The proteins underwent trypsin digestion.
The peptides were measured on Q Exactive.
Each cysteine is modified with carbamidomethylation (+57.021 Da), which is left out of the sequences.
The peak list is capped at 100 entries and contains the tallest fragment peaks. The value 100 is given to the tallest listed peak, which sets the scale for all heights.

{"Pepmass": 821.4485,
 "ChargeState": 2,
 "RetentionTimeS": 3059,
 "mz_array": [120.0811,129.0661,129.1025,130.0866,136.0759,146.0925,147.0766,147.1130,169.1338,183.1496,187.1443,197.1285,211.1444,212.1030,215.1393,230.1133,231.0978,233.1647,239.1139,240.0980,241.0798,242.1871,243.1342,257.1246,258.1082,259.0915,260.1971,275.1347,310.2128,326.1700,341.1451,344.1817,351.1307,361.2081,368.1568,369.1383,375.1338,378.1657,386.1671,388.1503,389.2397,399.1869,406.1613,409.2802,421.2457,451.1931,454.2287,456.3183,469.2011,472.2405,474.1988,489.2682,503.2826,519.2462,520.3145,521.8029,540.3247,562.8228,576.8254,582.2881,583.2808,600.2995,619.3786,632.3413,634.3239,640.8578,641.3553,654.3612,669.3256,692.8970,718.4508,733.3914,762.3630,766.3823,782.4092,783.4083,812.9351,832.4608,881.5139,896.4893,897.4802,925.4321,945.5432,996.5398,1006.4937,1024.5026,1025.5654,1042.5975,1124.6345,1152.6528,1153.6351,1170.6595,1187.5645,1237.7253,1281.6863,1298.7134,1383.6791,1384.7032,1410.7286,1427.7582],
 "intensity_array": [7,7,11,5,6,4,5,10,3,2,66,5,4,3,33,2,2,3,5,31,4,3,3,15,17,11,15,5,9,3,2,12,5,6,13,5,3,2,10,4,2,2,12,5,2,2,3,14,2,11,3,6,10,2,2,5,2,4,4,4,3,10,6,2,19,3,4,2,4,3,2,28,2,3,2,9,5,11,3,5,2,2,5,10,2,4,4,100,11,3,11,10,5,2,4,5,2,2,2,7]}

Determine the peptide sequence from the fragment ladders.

The precursor's neutral mass is 1640.882 Da, given m/z 821.4485 and charge 2+.

We read the y series from the C-terminus, starting from water plus a proton (19.018):
y1 147.1130: +128.0952 = K
y2 260.1971: +113.0841 = L/I
y3 389.2397: +129.0426 = E
y4 503.2826: +114.0429 = N
y5 634.3239: +131.0413 = M
y6 733.3914: +99.0675 = V
y7 832.4608: +99.0694 = V
y8 945.5432: +113.0824 = L/I
y9 1042.5975: +97.0543 = P
y10 1170.6595: +128.0620 = Q
y11 1298.7134: +128.0539 = Q
y12 1427.7582: +129.0448 = E
MH+ - last y ion: 214.13 = a gap (could be L/I + T, in either order)

From a start of one proton (1.007), the b ions read from the N-terminal end:
b2 215.1393: +214.1320 = a gap (could be L/I + T, in either order)
b3 344.1817: +129.0424 = E
b4 472.2405: +128.0588 = Q
b5 600.2995: +128.0590 = Q

Putting the steps together: [gap 214.1320]EQQPLVVMNELK. This is not a full sequence. Any L could be I.

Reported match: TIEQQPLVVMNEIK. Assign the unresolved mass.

214.1320 = TI (calculated 214.132)
The peptide's calculated mass is 1640.881 Da.

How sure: firm, 99%
Peak assignments:
147.1130 → y1 +K
260.1971 → y2 +I
389.2397 → y3 +E
503.2826 → y4 +N
634.3239 → y5 +M
733.3914 → y6 +V
832.4608 → y7 +V
945.5432 → y8 +L
1042.5975 → y9 +P
521.8029 → y9^2
1170.6595 → y10 +Q
1298.7134 → y11 +Q
1427.7582 → y12 +E
215.1393 → b2 +TI
344.1817 → b3 +E
472.2405 → b4 +Q
600.2995 → b5 +Q
129.1025 → y1-18
130.0866 → y1-17
242.1871 → y2-18
1025.5654 → y9-17
1152.6528 → y10-18
1153.6351 → y10-17
576.8254 → y10-18^2
1281.6863 → y11-17
640.8578 → y11-18^2
1410.7286 → y12-17
197.1285 → b2-18
326.1700 → b3-18
454.2287 → b4-18
582.2881 → b5-18
187.1443 → a2
812.9351 → precursor-17^2
183.1496 → internal-PL-28
211.1444 → internal-PL
230.1133 → internal-EQ-28
240.0980 → internal-EQ-18
243.1342 → internal-IE
257.1246 → internal-QQ
258.1082 → internal-EQ
310.2128 → internal-PLV
368.1568 → internal-EQQ-18
375.1338 → internal-MNE
386.1671 → internal-EQQ
409.2802 → internal-PLVV
474.1988 → internal-VMNE
540.3247 → internal-PLVVM
654.3612 → internal-PLVVMN
641.3553 → y11-18^2+i